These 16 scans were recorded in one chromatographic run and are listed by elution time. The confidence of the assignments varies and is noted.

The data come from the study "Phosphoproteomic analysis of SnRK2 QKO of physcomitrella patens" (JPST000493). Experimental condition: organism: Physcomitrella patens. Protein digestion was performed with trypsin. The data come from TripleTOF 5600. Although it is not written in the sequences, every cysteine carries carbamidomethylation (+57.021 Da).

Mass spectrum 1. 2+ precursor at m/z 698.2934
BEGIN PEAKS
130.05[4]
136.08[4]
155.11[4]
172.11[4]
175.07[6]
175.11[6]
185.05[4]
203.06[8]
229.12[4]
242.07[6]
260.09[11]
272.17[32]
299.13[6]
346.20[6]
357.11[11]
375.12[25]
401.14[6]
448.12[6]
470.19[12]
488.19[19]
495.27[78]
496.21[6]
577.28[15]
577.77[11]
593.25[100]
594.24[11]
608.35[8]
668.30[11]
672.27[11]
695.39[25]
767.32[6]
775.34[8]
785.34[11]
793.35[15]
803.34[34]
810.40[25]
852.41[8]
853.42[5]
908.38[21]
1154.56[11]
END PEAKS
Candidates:
- DSGDLDSLPGS(ph)PR: 99%
Matched intensity: 77%
Ion assignments:
175.07	a2
175.11	y1
185.05	b2-18
203.06	b2
242.07	b3-18
260.09	b3
272.17	y2
357.11	b4-18
375.12	b4
470.19	b5-18
488.19	b5
495.27	y5-98
593.25	y5
608.35	y6-98
695.39	y7-98
775.34	y7-18
785.34	b8-18
793.35	y7
803.34	b8
810.40	y8-98
908.38	y8

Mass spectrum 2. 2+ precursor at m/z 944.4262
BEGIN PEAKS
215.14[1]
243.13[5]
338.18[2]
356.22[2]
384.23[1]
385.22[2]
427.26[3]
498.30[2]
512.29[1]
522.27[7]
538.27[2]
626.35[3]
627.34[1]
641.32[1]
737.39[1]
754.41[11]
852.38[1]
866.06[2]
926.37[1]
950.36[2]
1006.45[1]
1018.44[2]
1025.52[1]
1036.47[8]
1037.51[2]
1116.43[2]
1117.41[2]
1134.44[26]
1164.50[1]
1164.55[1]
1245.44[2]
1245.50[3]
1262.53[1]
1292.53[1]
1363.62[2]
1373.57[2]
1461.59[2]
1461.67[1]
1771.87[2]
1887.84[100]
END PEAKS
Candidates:
- LELAAQQPSSSSS(ph)PSYR: 65%
- LELAAQQPSSSS(ph)SPSYR: 15%
- LELAAQQPSSS(ph)SSPSYR: 15%
Localization is not certain.
Ion assignments (top candidate):
243.13	b2
338.18	y2
356.22	b3
427.26	b4
498.30	b5
522.27	y4
626.35	b6
737.39	b7-17
754.41	b7
852.38	y8-98
950.36	y8
1025.52	b10
1036.47	y10-98
1116.43	y10-18
1117.41	y10-17
1134.44	y10
1245.50	y11-17
1363.62	y13-98
1461.59	y13
1887.84	prec

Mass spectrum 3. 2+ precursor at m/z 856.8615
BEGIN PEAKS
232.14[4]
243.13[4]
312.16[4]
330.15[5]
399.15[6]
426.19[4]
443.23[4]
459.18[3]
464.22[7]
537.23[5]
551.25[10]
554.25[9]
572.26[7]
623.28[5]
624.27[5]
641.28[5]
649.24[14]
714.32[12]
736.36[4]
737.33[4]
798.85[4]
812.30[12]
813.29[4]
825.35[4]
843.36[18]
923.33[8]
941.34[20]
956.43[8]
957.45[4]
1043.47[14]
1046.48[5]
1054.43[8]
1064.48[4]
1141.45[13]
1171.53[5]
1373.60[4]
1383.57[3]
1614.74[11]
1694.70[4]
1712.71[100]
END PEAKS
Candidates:
- ELSNQSIEYSYS(ph)GR: 95%
Matched intensity: 80%
Ion assignments:
232.14	y2
243.13	b2
312.16	b3-18
426.19	b4-18
464.22	y4-98
551.25	y5-98
554.25	b5-18
572.26	b5
641.28	b6-18
649.24	y5
714.32	y6-98
812.30	y6
843.36	y7-98
923.33	y7-18
941.34	y7
956.43	y8-98
1043.47	y9-98
1046.48	b9-18
1054.43	y8
1064.48	b9
1141.45	y9
1171.53	y10-98
1383.57	y11
1712.71	prec

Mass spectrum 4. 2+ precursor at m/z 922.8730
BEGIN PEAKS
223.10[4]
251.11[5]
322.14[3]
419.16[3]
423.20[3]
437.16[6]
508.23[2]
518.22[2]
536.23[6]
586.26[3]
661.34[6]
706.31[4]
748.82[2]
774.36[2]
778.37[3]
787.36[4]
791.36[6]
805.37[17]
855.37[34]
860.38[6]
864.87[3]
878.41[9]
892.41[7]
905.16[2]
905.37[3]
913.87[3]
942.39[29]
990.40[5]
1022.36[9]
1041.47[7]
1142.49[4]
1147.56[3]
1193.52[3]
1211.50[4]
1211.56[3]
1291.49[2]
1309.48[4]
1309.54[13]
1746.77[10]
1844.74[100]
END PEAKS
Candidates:
- SYADVS(ph)TVSPGDYTM(ox)R: 70%
- SYADVST(ph)VSPGDYTM(ox)R: 30%
Localization is not certain.
Ion assignments (top candidate):
223.10	a2
251.11	b2
322.14	b3
419.16	b4-18
423.20	y3
437.16	b4
518.22	b5-18
536.23	b5
586.26	y4
706.31	b7-98
805.37	b8-98
855.37	y7
878.41	y8-64
892.41	b9-98
913.87	prec-18^2
942.39	y8
990.40	b9
1041.47	y9
1291.49	y11-18
1844.74	prec

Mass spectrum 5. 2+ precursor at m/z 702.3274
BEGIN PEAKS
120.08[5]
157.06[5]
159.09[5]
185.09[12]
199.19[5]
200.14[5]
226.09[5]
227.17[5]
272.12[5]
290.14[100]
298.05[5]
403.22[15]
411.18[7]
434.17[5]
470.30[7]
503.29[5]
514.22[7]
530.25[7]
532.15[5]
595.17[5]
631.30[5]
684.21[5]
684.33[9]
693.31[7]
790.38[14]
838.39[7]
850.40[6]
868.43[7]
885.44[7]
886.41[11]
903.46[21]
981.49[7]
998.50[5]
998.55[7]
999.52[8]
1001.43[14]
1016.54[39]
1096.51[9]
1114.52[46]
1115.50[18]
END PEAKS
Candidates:
- LLGSVS(ph)SNYLPSS: 50%
- LLGSVSS(ph)NYLPSS: 35%
Localization is not certain.
Ion assignments (top candidate):
185.09	int. PS
227.17	b2
272.12	y3-18
290.14	y3
403.22	y4
470.30	b5
693.31	prec-18^2
903.46	b9-98
1001.43	b9
1016.54	b10-98
1096.51	b10-18
1114.52	b10

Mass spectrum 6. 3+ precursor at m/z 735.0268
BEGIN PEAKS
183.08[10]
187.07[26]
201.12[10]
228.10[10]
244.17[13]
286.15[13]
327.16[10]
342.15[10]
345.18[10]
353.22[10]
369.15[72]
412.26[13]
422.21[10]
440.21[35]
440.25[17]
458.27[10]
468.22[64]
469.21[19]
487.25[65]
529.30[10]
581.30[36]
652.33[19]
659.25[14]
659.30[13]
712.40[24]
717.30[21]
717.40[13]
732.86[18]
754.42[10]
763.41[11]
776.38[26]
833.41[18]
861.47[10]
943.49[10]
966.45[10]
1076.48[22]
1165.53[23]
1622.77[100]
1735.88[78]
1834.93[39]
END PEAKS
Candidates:
- (pyro)-QAGEVLASSVLAQSS(ph)PKPQDK: 80%
- (pyro)-QAGEVLASSVLAQS(ph)SPKPQDK: 10%
Localization is not certain.
Ion assignments (top candidate):
183.08	b2
187.07	int. GE
369.15	b4
440.21	a5
468.22	b5
487.25	y4
581.30	b6
652.33	b7
712.40	y6
732.86	y13^2
776.38	y14^2
1076.48	y9-18
1165.53	y10
1622.77	y15
1735.88	y16
1834.93	y17

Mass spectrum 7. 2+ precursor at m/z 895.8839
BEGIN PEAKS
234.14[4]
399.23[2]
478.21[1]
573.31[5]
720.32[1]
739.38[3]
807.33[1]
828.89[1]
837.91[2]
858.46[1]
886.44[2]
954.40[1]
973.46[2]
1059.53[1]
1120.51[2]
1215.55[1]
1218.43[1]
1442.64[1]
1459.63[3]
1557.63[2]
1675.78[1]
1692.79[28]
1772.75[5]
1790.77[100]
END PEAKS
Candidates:
- RLESSPS(ph)FSNQEDSK: 80%
- RLESS(ph)PSFSNQEDSK: 10%
- RLES(ph)SPSFSNQEDSK: 5%
Localization is not certain.
Ion assignments (top candidate):
234.14	y2
399.23	b3
478.21	y4
573.31	b5
720.32	y6
739.38	b7-98
807.33	y7
886.44	b8-98
954.40	y8
973.46	b9-98
1120.51	y10-98
1459.63	b13-98
1557.63	b13
1790.77	prec

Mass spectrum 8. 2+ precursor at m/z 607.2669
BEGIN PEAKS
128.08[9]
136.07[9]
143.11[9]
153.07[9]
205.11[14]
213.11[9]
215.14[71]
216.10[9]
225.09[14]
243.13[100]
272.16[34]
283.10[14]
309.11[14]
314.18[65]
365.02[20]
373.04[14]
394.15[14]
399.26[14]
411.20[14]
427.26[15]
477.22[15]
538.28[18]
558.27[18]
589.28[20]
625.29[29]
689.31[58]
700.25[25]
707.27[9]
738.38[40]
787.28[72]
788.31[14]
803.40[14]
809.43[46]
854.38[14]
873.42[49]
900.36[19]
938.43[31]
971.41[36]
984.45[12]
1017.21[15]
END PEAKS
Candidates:
- LEALSNS(ph)M(ox)PR: 90%
Matched intensity: 57%
Ion assignments:
215.14	a2
243.13	b2
272.16	int. ALS
314.18	b3
394.15	y6^2
399.26	a4
427.26	b4
558.27	prec-98^2
689.31	y6-98
700.25	y5
787.28	y6
873.42	y8-98
900.36	y7
971.41	y8

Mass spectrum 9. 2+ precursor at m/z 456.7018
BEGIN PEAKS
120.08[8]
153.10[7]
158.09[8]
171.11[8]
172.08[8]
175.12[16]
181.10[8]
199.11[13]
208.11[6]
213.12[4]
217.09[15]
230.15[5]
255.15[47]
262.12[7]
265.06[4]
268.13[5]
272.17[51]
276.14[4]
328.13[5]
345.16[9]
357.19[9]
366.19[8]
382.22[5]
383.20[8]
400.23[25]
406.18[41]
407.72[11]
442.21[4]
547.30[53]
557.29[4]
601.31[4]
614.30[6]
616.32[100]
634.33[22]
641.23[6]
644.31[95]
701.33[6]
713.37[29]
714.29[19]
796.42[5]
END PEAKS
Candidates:
- TPS(ph)FQPR: 99%
Matched intensity: 68%
Ion assignments:
120.08	Imm-F
158.09	y1-17
171.11	a2
175.12	y1
181.10	b2-18
199.11	b2
255.15	y2-17
265.06	int. PS(ph)
268.13	b3-98
272.17	y2
276.14	int. FQ
357.19	y6-98^2
383.20	y3-17
400.23	y3
406.18	y6^2
407.72	prec-98^2
547.30	y4
616.32	y5-98
641.23	b5
713.37	y6-98
714.29	y5

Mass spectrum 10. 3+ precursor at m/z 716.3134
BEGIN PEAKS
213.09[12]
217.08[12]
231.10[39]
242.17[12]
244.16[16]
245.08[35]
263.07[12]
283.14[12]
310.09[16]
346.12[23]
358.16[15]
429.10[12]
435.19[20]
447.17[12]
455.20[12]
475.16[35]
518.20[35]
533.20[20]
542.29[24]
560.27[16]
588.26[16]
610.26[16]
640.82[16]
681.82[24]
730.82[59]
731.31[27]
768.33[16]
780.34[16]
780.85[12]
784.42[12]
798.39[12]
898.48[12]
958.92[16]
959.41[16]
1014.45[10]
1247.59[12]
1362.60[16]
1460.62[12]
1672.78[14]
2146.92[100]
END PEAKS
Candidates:
- TEDEIVPSM(ox)DTQES(ph)SVKR: 40%
- TEDEIVPSM(ox)DTQESS(ph)VKR: 35%
- TEDEIVPSM(ox)DT(ph)QESSVKR: 10%
Localization is not certain.
Ion assignments (top candidate):
213.09	b2-18
231.10	b2
346.12	b3
475.16	b4
588.26	b5
681.82	y12-98^2
730.82	y12^2
768.33	y6-17
780.34	y13^2
958.92	y16^2
1014.45	y8
1362.60	b12
1460.62	y12
1672.78	y14
2146.92	prec

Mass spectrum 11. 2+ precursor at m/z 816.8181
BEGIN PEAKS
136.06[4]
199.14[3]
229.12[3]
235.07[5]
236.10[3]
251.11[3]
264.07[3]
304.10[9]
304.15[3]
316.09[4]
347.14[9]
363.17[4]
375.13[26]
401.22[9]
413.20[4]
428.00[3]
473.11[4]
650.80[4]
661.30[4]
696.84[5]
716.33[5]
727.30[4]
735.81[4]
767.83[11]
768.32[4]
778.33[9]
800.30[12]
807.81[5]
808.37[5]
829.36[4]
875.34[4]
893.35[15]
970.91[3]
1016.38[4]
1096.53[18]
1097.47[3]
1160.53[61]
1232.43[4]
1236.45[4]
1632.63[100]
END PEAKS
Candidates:
- SM(ox)S(ph)APGLDTM(ox)EPER: 85%
Matched intensity: 72%
Ion assignments:
304.10	b3-98
375.13	b4-98
401.22	y3
473.11	b4
650.80	y12-98^2
767.83	prec-98^2
778.33	y6
807.81	prec-18^2
875.34	y7-18
893.35	y7
1096.53	y10-64
1160.53	y10
1232.43	b11
1632.63	prec

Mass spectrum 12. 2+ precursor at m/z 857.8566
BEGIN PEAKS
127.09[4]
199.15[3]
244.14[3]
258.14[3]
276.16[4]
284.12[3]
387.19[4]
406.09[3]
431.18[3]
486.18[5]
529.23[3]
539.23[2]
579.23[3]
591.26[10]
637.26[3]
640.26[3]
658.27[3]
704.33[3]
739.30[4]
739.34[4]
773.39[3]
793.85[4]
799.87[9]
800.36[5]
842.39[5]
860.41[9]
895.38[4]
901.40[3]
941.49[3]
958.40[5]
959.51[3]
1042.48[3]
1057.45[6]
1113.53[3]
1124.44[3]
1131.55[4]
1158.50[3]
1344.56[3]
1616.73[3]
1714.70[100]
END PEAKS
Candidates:
- GPESDATVS(ph)SIGEEEK: 90%
- GPESDATVSS(ph)IGEEEK: 5%
Localization is not certain.
Matched intensity: 67%
Ion assignments (top candidate):
127.09	a2
258.14	y2-18
284.12	b3
387.19	y3-18
486.18	b5
529.23	y9^2
591.26	y5
640.26	b7-18
658.27	b7
704.33	y6
860.41	y8-98
1057.45	y9
1124.44	b11
1131.55	y11-98
1158.50	y10
1344.56	y12
1714.70	prec

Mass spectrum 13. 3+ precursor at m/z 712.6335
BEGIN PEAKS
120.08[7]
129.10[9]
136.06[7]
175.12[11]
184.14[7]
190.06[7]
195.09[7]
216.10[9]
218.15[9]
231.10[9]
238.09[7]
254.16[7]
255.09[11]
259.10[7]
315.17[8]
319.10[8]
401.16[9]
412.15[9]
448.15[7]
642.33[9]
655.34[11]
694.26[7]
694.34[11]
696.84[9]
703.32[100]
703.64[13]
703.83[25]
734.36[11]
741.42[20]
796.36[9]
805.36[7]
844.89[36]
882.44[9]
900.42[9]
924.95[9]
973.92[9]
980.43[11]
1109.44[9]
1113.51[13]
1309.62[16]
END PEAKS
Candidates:
- (ac)-M(ox)EEPTT(ph)PVGHNASTSHFR: 95%
Matched intensity: 27%
Ion assignments:
120.08	Imm-F
175.12	y1
319.10	b2
696.84	y13-98^2
734.36	y6
796.36	y14^2
844.89	y15^2
924.95	y17-98^2
973.92	y17^2
1113.51	y10
1309.62	y12

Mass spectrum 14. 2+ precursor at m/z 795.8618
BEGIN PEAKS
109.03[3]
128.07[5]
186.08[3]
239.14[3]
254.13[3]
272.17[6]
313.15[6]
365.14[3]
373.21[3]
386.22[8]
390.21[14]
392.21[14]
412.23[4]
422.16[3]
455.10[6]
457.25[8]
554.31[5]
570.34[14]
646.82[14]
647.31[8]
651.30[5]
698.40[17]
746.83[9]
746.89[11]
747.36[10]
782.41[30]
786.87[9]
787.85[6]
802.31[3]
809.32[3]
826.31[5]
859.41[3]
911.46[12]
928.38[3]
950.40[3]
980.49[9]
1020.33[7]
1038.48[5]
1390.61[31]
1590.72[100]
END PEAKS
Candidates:
- LSPSQS(ph)EPDLANPR: 85%
- LSPS(ph)QSEPDLANPR: 15%
Localization is not certain.
Matched intensity: 56%
Ion assignments (top candidate):
272.17	y2
313.15	int. PSQ
457.25	y4
570.34	y5
646.82	y12-98^2
782.41	y7
809.32	b7
911.46	y8
980.49	y9-98
1390.61	y12
1590.72	prec

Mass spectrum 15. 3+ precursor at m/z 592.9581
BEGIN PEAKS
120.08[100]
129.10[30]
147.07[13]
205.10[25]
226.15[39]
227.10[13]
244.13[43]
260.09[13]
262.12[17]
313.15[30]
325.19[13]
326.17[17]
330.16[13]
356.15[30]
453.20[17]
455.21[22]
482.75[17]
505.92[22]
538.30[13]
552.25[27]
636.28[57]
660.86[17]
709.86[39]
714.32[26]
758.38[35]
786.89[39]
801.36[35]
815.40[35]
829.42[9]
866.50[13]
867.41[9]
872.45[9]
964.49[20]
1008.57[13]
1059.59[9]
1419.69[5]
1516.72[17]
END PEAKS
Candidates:
- GFGPGSRIIIT(ph)T(ph)RNK: 40%
- GFGPGS(ph)RIIIT(ph)TRNK: 35%
- GFGPGS(ph)RIIITT(ph)RNK: 15%
Localization is not certain.
Ion assignments (top candidate):
120.08	Imm-F
129.10	y1-18
205.10	b2
244.13	y2-17
262.12	b3
330.16	b7^2
505.92	y12^3
660.86	y11-98^2
709.86	y11^2
758.38	y12^2
786.89	y13^2
1516.72	b13

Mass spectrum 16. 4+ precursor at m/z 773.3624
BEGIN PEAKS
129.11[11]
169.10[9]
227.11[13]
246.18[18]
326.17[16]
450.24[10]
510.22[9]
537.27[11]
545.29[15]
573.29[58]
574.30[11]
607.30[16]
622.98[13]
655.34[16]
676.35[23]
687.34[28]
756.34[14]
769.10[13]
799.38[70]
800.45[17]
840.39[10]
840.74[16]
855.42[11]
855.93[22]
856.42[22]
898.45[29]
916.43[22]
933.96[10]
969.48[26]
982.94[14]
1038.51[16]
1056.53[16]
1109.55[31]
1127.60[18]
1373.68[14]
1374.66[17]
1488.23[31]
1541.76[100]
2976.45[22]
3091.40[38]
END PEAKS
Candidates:
- KEESVPEVASASS(ph)PAPAPM(ox)AEEPKAEEVK: 75%
- KEESVPEVASAS(ph)SPAPAPM(ox)AEEPKAEEVK: 10%
Localization is not certain.
Ion assignments (top candidate):
246.18	y2
326.17	int. VPE
573.29	b5
655.34	y12-64^2
687.34	y12^2
769.10	prec-17^4
799.38	b7
800.45	y7
855.42	y16^2
898.45	b8
969.48	b9
1038.51	b10-18
1056.53	b10
1109.55	b11-18
1373.68	y12
1541.76	y14